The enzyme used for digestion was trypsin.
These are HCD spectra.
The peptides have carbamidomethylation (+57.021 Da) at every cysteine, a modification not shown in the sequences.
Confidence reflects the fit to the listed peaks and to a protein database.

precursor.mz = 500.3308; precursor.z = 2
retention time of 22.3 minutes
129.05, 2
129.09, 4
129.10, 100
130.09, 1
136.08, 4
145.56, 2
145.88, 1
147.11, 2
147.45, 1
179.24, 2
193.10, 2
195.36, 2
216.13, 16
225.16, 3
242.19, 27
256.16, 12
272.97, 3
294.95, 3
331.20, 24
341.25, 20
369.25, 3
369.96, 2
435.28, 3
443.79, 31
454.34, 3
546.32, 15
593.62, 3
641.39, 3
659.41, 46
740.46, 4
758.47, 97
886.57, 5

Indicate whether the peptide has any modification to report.
No modification to report.

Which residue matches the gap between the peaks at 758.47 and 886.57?
The match is lysine (K): gap 128.10, residue mass 128.09.

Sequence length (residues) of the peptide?
Residues: 9.

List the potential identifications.
IKVISKPSK
Estimated probability: 0.99

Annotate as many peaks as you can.
129.10 = y1-18, 130.09 = y1-17, 147.11 = y1, 216.13 = y2-18, 225.16 = b2-17, 242.19 = b2, 331.20 = y3, 341.25 = b3, 435.28 = y8-17^2, 443.79 = y8^2, 454.34 = b4, 546.32 = y5, 641.39 = y6-18, 659.41 = y6, 740.46 = y7-18, 758.47 = y7, 886.57 = y8

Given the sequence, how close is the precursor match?
The theoretical m/z is 500.3317, which gives an error of -1.8 ppm.

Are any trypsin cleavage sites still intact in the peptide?
1, namely after K2.